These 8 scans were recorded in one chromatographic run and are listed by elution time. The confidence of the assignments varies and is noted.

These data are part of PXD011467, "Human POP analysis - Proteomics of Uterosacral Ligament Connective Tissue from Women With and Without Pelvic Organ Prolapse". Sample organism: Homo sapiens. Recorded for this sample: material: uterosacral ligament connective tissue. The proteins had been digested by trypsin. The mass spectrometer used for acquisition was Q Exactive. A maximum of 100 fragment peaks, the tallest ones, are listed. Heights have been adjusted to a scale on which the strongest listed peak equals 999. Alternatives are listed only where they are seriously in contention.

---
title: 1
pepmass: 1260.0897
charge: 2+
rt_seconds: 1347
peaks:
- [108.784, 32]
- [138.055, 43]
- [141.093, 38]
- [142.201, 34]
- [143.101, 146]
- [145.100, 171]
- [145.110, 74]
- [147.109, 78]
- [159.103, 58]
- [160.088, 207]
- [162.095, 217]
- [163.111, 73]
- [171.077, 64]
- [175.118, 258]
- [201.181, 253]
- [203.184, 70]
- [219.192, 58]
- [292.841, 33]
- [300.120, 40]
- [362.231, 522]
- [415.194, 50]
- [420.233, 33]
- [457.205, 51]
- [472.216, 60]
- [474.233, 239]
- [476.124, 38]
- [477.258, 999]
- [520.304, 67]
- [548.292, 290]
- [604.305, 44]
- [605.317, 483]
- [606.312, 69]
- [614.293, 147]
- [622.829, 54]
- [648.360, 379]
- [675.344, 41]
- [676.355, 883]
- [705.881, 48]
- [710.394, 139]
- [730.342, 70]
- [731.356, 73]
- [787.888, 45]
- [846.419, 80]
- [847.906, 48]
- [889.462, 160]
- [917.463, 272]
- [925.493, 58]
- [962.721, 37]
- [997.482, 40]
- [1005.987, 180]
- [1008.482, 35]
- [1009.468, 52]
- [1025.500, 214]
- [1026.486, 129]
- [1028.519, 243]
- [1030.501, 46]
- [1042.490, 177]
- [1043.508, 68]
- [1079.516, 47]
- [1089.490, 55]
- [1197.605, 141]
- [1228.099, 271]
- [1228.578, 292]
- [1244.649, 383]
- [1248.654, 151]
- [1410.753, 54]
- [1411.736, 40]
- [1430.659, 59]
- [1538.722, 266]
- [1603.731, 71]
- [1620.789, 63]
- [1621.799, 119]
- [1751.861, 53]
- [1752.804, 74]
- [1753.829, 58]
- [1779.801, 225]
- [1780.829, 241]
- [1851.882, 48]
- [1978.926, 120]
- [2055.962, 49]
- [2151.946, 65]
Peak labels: b2 = 477.26; b5 = 676.36; b1 = 362.23; b4 = 605.32; a5 = 648.36; b3 = 548.29; b8 = 917.46; y1 = 175.12; y4 = 474.23; y19-CH4SO = 1779.80; y10-CH4SO = 1025.50; a8 = 889.46; b7 = 846.42; a3 = 520.30; b14 = 1430.66; y10 = 1089.49; y4-NH3 = 457.21; b9 = 1030.50
Best hit: [+304.2054]-GDAGAP[+15.9949]GAP[+15.9949]GSQGAP[+15.9949]GLQGM[+15.9949]P[+15.9949]GER
Match confidence: 40%

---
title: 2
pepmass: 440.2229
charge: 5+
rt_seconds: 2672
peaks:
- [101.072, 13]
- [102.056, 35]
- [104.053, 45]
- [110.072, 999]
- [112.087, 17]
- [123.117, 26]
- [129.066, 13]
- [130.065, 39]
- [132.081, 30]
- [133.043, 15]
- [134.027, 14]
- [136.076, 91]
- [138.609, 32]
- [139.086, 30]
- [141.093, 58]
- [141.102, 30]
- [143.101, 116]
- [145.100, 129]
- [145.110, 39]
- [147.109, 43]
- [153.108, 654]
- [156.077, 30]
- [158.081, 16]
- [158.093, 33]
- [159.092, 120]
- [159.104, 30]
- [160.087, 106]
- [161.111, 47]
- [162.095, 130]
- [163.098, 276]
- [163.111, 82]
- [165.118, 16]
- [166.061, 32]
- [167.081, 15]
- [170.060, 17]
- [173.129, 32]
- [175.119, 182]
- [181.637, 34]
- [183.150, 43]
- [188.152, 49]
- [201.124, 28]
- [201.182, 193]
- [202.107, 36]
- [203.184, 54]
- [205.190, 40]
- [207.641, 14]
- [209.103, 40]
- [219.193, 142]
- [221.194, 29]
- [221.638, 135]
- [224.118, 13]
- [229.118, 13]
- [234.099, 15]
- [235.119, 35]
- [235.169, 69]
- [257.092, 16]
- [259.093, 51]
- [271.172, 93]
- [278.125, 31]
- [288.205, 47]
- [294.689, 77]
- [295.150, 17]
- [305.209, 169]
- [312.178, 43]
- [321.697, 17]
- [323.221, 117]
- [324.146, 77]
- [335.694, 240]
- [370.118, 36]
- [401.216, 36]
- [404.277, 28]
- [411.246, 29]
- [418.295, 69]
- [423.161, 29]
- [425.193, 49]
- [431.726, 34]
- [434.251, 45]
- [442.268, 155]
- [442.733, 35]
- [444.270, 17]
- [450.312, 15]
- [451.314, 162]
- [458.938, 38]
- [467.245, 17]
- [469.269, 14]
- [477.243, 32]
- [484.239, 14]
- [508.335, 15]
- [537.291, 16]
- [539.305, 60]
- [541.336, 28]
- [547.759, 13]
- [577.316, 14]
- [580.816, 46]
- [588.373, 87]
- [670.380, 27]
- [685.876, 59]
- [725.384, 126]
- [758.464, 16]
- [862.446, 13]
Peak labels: imm(H) = 110.07; b3²⁺ = 335.69; y1 = 175.12; b1 = 442.27; b1²⁺ = 221.64; y5 = 725.38; imm(W) = 159.09; b2²⁺ = 271.17; y4 = 539.31; imm(M) = 104.05; y2 = 312.18; b4²⁺ = 401.22; b5-H2O²⁺ = 442.73; imm(E) = 102.06; y6²⁺ = 431.73; y1-NH3 = 158.09; y3 = 411.25; b2 = 541.34; b3 = 670.38; imm(R-NH3) = 112.09; y2-NH3 = 295.15; y7²⁺ = 467.25; imm(C(cam)) = 133.04; imm(Q) = 101.07; y6 = 862.45
Best hit: [+304.2054]-HVEMTSLC[+57.0215]AHWQVHR with an M+2 precursor
Match confidence: 99%

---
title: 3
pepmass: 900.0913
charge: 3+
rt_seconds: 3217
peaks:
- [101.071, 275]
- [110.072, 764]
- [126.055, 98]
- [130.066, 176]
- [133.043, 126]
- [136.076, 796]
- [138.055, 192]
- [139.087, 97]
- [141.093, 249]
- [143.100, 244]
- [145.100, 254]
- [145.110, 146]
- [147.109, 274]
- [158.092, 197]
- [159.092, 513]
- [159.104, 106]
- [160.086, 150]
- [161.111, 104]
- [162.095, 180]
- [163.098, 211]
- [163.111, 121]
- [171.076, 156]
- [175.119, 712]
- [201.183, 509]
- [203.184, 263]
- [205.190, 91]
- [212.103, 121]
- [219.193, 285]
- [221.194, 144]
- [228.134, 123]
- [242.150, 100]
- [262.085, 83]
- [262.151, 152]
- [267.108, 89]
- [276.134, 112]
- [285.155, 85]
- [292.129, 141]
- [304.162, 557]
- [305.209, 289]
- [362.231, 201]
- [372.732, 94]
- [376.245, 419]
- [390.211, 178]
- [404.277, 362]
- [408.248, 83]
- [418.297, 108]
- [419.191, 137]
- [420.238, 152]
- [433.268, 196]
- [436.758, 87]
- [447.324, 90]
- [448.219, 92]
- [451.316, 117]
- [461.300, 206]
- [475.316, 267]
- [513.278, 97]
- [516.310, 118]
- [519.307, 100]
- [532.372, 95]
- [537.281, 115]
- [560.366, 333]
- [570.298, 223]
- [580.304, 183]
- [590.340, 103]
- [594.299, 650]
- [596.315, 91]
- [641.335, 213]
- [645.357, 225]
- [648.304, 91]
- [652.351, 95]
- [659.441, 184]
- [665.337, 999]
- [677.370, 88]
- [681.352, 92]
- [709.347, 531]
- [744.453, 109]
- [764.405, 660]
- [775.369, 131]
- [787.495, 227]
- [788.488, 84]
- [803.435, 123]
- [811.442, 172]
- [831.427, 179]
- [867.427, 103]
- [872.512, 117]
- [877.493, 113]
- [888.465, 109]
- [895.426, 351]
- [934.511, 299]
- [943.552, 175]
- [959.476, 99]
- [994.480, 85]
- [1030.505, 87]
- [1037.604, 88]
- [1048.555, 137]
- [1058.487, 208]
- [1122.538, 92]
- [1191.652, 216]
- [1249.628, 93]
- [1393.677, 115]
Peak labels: y6 = 665.34; imm(Y) = 136.08; y1 = 175.12; y7 = 764.41; y5 = 594.30; b4 = 709.35; imm(W) = 159.09; b1 = 376.25; b5 = 895.43; y9 = 934.51; imm(Q) = 101.07; b6 = 1058.49; y1-NH3 = 158.09; b2 = 433.27; b3 = 580.30; b5-CH4SO = 831.43; y3 = 390.21; y2 = 262.15; y10 = 1048.56; imm(C(cam)) = 133.04; int. VAG = 228.13; b3-CH4SO = 516.31; y4 = 537.28; y8 = 877.49; int. AGF = 276.13; y12 = 1249.63; a4 = 681.35; y6-NH3 = 648.30; int. NGL = 285.16
Best hit: [+304.2054]-AGM[+15.9949]EWYQTC[+57.0215]SNNGLVAGFQSR with an M+2 precursor
Match confidence: 98%

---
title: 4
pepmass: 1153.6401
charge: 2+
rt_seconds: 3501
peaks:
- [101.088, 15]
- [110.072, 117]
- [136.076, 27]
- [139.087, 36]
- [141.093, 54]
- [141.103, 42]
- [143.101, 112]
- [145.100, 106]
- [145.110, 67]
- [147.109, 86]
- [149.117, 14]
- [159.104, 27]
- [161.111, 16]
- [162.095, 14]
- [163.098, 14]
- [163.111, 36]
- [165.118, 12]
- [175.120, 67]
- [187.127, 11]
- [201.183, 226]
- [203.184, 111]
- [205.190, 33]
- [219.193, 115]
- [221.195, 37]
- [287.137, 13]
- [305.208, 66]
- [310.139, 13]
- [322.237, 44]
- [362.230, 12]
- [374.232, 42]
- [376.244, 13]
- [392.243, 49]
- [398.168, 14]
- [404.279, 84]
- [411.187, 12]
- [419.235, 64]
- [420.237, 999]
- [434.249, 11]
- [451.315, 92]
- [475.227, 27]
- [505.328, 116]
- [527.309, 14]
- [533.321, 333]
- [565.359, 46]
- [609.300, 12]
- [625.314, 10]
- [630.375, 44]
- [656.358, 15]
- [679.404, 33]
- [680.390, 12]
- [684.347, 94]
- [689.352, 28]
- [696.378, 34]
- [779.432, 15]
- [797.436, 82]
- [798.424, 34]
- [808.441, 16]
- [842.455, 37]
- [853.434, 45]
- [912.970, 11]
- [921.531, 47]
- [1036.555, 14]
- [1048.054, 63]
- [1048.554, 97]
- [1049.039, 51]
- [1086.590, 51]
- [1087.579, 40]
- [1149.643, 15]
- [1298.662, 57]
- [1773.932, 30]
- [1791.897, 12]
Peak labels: b1 = 420.24; b2 = 533.32; a2 = 505.33; y1 = 451.32; a1 = 392.24; y5 = 921.53; y2 = 565.36; b3 = 630.38; b5 = 842.46; y3 = 679.40; y13 = 1773.93; y4 = 808.44; y7 = 1149.64; y6 = 1036.56; int. PPD = 310.14; int. PPDT = 411.19; int. PPDTTL = 625.31
Best hit: [+304.2054]-DLPPDTTLLDLQ[+0.9840]NNK[+304.2054]
Match confidence: 70%
Lower-ranked matches: [+304.2054]-DLPPDTTLLDLQN[+0.9840]NK[+304.2054], 25%
The site of the modification is ambiguous.

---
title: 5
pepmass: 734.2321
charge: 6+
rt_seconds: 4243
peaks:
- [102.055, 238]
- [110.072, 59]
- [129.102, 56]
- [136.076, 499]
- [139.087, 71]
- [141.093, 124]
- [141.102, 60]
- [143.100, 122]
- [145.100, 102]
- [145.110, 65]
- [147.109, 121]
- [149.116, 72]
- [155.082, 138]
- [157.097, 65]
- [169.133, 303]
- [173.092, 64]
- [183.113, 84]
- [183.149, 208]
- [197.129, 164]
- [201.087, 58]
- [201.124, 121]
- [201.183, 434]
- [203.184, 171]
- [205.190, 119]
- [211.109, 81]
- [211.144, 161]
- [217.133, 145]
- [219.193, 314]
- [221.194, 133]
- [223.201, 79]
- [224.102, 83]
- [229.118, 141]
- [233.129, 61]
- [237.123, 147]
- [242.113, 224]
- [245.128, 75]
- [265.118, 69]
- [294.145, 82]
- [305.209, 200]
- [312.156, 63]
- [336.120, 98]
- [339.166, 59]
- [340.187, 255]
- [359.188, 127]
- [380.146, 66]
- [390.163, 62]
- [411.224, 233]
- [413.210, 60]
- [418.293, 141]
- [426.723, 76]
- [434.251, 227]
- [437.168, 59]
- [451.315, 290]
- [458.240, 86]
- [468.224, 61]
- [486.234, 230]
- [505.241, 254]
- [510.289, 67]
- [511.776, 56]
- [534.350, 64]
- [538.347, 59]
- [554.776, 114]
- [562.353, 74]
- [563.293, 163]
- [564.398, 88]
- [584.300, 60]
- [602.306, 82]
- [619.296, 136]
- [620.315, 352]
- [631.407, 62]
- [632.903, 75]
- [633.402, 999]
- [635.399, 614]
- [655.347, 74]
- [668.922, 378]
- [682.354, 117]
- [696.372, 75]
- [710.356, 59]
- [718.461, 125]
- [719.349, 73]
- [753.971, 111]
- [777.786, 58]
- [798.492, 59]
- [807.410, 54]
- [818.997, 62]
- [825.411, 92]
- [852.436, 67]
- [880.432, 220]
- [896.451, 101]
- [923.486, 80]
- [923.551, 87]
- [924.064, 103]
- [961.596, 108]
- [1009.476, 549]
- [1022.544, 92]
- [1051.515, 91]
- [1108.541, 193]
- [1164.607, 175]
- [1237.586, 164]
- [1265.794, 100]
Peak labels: y6²⁺ = 633.40; y3 = 635.40; b6 = 1009.48; imm(Y) = 136.08; y7²⁺ = 668.92; b3 = 620.32; y1 = 451.32; int. PLE = 340.19; imm(E) = 102.06; int. PLEA = 411.22; int. PGSPF = 486.23; b1 = 434.25; int. PGS = 242.11; b5 = 880.43; cleaved tag = 305.21; b7 = 1108.54; b8 = 1237.59; b2 = 563.29; y8²⁺ = 718.46; y9²⁺ = 753.97; y6 = 1265.79; int. YDG = 336.12; y12²⁺ = 923.55; int. PGS-H2O = 224.10; b3-H2O = 602.31; a5 = 852.44; int. PLEAV = 510.29; int. TYD = 380.15; y4²⁺ = 534.35; int. PTK[+304.2054] = 631.41; int. PYE = 390.16; y2 = 538.35; int. PGSP = 339.17; y17³⁺ = 777.79
Best hit: [+304.2054]-EEGPYEVEVTYDGVPVPGSPFPLEAVAPTK[+304.2054]PSK[+304.2054] with an M+2 precursor
Match confidence: 99%

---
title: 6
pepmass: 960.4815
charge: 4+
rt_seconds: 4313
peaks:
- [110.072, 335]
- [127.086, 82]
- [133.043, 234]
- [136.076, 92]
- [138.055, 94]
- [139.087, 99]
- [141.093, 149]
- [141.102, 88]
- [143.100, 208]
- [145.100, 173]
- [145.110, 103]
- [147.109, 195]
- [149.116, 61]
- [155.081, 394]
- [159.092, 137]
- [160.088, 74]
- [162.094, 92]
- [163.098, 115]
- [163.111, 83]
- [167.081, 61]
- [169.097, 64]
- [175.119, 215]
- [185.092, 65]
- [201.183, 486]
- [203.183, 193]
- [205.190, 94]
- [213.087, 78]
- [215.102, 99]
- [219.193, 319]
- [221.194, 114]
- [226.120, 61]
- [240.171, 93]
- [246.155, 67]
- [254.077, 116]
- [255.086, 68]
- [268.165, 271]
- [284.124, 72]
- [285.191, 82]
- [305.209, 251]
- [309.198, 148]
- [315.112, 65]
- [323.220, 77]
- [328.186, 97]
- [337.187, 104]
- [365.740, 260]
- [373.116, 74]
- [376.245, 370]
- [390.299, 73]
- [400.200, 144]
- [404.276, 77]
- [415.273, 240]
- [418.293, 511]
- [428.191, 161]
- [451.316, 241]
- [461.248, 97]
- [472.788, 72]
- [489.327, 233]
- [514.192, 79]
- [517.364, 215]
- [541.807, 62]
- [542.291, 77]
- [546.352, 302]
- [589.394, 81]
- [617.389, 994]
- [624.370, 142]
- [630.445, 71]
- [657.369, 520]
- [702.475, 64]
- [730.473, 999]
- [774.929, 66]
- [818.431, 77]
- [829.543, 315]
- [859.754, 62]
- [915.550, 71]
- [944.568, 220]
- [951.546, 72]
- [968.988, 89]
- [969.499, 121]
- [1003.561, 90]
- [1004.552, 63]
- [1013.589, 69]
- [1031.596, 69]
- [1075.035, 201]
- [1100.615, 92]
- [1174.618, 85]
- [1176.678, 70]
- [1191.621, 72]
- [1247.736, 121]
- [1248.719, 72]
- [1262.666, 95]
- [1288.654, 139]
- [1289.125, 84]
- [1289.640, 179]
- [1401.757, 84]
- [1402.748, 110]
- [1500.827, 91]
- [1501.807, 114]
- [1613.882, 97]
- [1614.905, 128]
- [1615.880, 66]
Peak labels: b5 = 730.47; b4 = 617.39; y6 = 657.37; b1 = 376.25; b6 = 829.54; b3 = 546.35; int. PGL = 268.17; cleaved tag = 305.21; imm(C(cam)) = 133.04; b2 = 489.33; b7 = 944.57; y1 = 175.12; y16²⁺ = 1075.04; int. PGLC[+57.0215] = 428.19; y9²⁺ = 624.37; imm(W) = 159.09; y9 = 1247.74; int. LVD = 328.19; y4 = 461.25; b10 = 1262.67; y14²⁺ = 968.99; a4 = 589.39; int. PDWD = 514.19; y12²⁺ = 818.43; int. C[+57.0215]PD = 373.12; b9 = 1191.62; y8 = 1176.68; b8-H2O = 1013.59; b8 = 1031.60; y2 = 246.16; y11²⁺ = 774.93; a5 = 702.48; int. APG = 226.12
Best hit: [+304.2054]-ALGALVDSC[+57.0215]APGLC[+57.0215]PDWDSWDASK[+304.2054]PVTNAR with an M+1 precursor
Match confidence: 99%

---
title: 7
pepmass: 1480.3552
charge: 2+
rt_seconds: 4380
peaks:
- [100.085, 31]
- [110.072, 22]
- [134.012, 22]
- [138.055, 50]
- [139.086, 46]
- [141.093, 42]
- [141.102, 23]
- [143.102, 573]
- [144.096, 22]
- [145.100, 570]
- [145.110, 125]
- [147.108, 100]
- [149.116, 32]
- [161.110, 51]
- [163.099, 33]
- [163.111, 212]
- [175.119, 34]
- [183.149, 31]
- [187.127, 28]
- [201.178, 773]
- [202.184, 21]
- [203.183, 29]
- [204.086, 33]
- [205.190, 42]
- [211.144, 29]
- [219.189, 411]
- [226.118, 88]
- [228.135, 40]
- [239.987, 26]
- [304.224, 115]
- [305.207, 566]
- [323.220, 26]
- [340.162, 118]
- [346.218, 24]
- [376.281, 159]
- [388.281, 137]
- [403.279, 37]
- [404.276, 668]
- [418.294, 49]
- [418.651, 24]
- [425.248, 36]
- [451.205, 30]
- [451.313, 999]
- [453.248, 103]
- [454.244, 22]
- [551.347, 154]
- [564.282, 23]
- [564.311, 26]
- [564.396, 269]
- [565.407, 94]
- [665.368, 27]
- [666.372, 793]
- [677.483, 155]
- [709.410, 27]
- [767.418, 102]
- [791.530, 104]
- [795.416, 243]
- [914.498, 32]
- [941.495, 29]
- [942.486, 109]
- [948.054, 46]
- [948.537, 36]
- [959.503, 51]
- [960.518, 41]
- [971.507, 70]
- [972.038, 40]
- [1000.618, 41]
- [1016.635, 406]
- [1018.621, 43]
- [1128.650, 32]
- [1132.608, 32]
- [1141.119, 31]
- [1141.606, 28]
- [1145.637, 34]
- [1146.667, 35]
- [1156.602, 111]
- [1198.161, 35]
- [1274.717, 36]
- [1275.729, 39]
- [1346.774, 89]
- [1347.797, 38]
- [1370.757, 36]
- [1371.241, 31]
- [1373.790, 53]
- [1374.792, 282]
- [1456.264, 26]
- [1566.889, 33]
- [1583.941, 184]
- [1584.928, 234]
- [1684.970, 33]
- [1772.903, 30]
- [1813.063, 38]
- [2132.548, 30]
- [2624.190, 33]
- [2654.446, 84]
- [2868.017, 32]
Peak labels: y1 = 451.31; b3 = 666.37; b1 = 404.28; y6 = 1016.64; b6 = 1374.79; y2 = 564.40; b4 = 795.42; b8 = 1584.93; y11 = 1583.94; a1 = 376.28; y3 = 677.48; b2 = 551.35; int. PQN = 340.16; b5 = 942.49; y4 = 791.53; a4 = 767.42; int. PQ = 226.12; y9 = 1373.79; int. NL = 228.14; y8 M+1 = 1275.73; b10 = 1813.06; y8 = 1274.72; y14²⁺ = 1146.67; b8-H2O = 1566.89; y7-NH3 = 1128.65; b14-NH3²⁺ = 1132.61; int. PL-CO = 183.15; b14²⁺ = 1141.12; int. PL = 211.14
Best hit: [+304.2054]-VFDEFK[+304.2054]PLVEEPQNLIK[+304.2054] with an M+2 precursor
Match confidence: 99%

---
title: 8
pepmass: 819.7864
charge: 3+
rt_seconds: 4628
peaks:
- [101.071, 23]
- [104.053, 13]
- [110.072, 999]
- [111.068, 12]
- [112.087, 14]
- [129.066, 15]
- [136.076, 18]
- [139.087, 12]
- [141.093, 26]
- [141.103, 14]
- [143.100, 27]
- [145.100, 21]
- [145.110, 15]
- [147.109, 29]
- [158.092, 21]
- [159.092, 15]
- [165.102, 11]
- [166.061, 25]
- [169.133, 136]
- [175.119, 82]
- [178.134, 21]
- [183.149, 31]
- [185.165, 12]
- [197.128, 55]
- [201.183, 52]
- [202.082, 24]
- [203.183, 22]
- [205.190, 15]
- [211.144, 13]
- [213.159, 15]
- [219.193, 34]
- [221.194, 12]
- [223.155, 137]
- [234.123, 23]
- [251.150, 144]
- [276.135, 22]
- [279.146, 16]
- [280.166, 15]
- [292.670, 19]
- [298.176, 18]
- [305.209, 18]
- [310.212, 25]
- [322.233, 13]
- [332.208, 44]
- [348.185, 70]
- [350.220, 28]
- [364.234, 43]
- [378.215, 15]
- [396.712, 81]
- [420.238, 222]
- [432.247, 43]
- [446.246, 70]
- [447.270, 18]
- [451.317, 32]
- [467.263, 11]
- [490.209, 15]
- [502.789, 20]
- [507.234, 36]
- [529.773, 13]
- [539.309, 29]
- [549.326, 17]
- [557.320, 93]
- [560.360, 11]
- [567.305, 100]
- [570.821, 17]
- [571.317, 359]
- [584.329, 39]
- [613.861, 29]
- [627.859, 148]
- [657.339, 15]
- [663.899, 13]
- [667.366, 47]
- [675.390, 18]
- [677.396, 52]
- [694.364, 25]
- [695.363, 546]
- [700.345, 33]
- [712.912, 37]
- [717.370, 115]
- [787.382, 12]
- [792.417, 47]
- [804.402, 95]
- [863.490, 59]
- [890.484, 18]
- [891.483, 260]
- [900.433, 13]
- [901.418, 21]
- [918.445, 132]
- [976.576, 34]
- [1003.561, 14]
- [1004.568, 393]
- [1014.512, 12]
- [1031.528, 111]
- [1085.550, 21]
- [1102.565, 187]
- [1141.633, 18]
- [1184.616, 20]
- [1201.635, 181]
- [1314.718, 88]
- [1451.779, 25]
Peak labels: imm(H) = 110.07; b3 = 695.36; b6 = 1004.57; b7²⁺ = 571.32; b5 = 891.48; b1 = 420.24; y11 = 1102.57; y12 = 1201.64; b8²⁺ = 627.86; int. LH = 251.15; int. LH-CO = 223.16; int. PV-CO = 169.13; y9 = 918.45; y7 = 717.37; y10 = 1031.53; b2 = 567.31; y8 = 804.40; y13 = 1314.72; y1 = 175.12; a5 = 863.49; int. PV = 197.13; b9²⁺ = 677.40; b4 = 792.42; a3 = 667.37; int. LHL = 364.23; b10²⁺ = 712.91; y5 = 507.23; a6 = 976.58; y7-NH3 = 700.35; int. PL-CO = 183.15; a2 = 539.31; int. VLH = 350.22; int. PVL = 310.21; y14 = 1451.78; int. NS = 202.08; imm(Q) = 101.07; int. FQ = 276.14; y1-NH3 = 158.09; y9-NH3 = 901.42; y12-NH3 = 1184.62; int. SPL = 298.18; int. PVLH = 447.27; b7 = 1141.63; int. SPL-H2O = 280.17; int. VL = 213.16; y5-NH3 = 490.21; imm(R-NH3) = 112.09; imm(M) = 104.05; int. PL = 211.14; y9-H2O = 900.43; int. VL-CO = 185.17; y8-NH3 = 787.38
Best hit: [+304.2054]-DFQPVLHLVALNSPLSGGMR with an M+2 precursor
Match confidence: 99%